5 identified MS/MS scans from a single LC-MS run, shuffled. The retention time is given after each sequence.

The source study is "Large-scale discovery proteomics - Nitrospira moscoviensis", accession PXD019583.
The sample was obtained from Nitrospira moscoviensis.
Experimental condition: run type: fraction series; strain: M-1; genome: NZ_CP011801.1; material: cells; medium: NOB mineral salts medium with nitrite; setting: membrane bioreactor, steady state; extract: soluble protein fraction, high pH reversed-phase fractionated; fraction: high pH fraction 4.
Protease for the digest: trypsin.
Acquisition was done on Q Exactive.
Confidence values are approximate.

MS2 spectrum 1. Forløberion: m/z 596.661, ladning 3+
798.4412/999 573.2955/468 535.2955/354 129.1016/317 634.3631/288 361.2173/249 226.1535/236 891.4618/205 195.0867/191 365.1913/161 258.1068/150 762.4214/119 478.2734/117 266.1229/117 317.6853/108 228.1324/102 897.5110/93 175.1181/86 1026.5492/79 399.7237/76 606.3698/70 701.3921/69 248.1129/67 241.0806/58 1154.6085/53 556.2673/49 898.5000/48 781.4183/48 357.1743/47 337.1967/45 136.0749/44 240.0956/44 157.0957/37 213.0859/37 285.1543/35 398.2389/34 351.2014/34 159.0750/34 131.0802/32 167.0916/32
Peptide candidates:
- HGAVLGVQEVPKPDVSR (confidence 99%)
What each peak is:
  175.12 y1
  361.22 y3
  573.30 y5
  701.39 y6
  351.20 y6 2+
  798.44 y7
  399.72 y7 2+
  897.51 y8
  1026.55 y9
  1154.61 y10
  195.09 b2
  266.12 b3
  365.19 b4
  478.27 b5
  535.30 b6
  634.36 b7
  317.69 b7 2+
  762.42 b8
  891.46 b9
  556.27 y5-NH3
  781.42 y7-NH3
  248.11 b3-H2O
  167.09 a2
  337.20 a4
  606.37 a7
  129.10 internal-GV-CO
  157.10 internal-GV
  213.09 internal-PD
  226.15 internal-PK
  228.13 internal-VQ
  240.10 internal-QE-H2O
  258.11 internal-QE
  285.15 internal-GVQ
  357.17 internal-VQE
  398.24 internal-LGVQ
tR = 40.6 min

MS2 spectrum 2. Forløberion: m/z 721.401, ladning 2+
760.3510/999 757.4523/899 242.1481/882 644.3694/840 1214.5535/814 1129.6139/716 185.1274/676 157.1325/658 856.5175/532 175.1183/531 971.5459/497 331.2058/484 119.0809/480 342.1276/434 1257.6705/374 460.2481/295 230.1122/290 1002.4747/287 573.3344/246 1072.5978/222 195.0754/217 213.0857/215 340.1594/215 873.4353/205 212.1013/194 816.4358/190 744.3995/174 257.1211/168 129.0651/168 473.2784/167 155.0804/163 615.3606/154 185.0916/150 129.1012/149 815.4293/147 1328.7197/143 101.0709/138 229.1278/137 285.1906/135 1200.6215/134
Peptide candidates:
- IAGAGTDVIAIEGVR (confidence 99%)
What each peak is:
  175.12 y1
  331.21 y3
  460.25 y4
  573.33 y5
  644.37 y6
  757.45 y7
  856.52 y8
  971.55 y9
  1072.60 y10
  1129.61 y11
  1257.67 y13
  1328.72 y14
  185.13 b2
  242.15 b3
  157.13 a2
  101.07 internal-AG-CO
  129.07 internal-AG
  257.12 internal-AGAG
Another precursor seems to contribute: TQPDELPGMWNR, 2+, precursor 722.34. Ions: b2 230.11, y6 760.35, y7 873.44, y8 1002.47, y10 1214.55
tR = 60.7 min

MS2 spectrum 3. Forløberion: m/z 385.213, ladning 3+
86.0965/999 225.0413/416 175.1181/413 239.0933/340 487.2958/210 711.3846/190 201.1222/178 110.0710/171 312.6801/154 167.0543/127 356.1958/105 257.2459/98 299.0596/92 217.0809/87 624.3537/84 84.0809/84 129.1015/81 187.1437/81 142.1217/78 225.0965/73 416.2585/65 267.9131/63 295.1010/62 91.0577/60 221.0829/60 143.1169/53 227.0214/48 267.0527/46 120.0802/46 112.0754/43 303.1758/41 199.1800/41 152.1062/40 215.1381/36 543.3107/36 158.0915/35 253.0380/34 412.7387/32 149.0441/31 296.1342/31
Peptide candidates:
- LTDISHAIQR (confidence 99%)
What each peak is:
  175.12 y1
  303.18 y2
  416.26 y3
  487.30 y4
  624.35 y5
  312.68 y5 2+
  711.38 y6
  356.20 y6 2+
  412.74 y7 2+
  215.14 b2
  158.09 y1-NH3
  187.14 a2
  201.12 internal-IS
  217.08 internal-TD
  225.10 internal-SH
  296.13 internal-SHA
  86.10 imm. L/I
  110.07 imm. H
tR = 31.1 min

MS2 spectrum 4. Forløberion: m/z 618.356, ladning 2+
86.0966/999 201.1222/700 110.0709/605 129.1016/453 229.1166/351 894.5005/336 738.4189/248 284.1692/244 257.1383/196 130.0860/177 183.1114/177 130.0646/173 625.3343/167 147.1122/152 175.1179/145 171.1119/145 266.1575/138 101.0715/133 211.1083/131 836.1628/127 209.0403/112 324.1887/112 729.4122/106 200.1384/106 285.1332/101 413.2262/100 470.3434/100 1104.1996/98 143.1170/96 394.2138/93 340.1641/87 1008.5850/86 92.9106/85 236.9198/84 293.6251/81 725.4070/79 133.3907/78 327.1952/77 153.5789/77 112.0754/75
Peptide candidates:
- EVIGVINVQHK (confidence 99%)
What each peak is:
  147.11 y1
  284.17 y2
  625.33 y5
  738.42 y6
  894.50 y8
  229.12 b2
  725.41 b7
  129.10 y1-H2O
  130.09 y1-NH3
  266.16 y2-H2O
  394.21 y3-H2O
  211.11 b2-H2O
  324.19 b3-H2O
  201.12 a2
  143.12 internal-IG-CO
  171.11 internal-IG
  86.10 imm. L/I
  101.07 imm. Q
  110.07 imm. H
tR = 35.4 min

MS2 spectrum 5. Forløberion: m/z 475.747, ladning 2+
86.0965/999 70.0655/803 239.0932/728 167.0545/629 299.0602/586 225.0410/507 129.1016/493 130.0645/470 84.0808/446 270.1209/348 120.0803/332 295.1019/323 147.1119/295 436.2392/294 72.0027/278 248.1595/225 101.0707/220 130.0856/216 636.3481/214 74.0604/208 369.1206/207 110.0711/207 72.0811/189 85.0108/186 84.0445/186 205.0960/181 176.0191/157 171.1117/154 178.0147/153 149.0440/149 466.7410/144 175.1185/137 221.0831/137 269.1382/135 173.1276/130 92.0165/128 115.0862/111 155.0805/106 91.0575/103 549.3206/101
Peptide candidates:
- QWSISTTK (confidence 99%)
What each peak is:
  147.11 y1
  248.16 y2
  436.24 y4
  549.32 y5
  636.35 y6
  129.10 y1-H2O
  130.09 y1-NH3
  101.07 a1
  466.74 p-H2O 2+
  74.06 imm. T
  84.04 imm. Q-NH3
  84.08 imm. K-NH3
  86.10 imm. L/I
tR = 30.3 min